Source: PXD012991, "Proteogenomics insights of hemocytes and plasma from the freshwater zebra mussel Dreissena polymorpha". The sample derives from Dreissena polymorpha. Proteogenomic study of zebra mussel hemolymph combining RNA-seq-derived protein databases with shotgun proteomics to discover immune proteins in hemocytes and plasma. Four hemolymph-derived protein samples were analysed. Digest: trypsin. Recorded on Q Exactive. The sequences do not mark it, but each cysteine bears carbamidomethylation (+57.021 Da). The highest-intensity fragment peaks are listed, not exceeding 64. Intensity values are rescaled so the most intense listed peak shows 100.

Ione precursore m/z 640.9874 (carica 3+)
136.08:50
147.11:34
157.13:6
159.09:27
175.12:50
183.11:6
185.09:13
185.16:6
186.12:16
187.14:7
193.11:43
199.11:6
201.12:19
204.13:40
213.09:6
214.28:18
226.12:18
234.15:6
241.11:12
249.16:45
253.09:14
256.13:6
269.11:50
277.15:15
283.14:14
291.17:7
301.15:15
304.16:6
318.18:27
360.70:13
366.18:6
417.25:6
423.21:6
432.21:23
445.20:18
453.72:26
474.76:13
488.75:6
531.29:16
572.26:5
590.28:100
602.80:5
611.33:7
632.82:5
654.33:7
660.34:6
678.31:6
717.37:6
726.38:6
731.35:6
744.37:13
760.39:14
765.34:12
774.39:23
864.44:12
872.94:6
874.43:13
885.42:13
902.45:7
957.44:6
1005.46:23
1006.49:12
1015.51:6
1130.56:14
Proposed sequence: HMTK(+43.01)LHDIQGWNVNGK, 80%
Marked peaks: y1 147.11, imm. W 159.09, y2-H2O 186.12, y2 204.13, a2 241.11, b2 269.11, y3-NH3 301.15, y3 318.18, internal LHD 366.18, y4 417.25, b7-NH3++ 445.20, b7++ 453.72, y5 531.29, b10++ 602.80, b5 654.33, y6 717.37, y7 774.39, y8-NH3 885.42, y8 902.45, y10 1130.56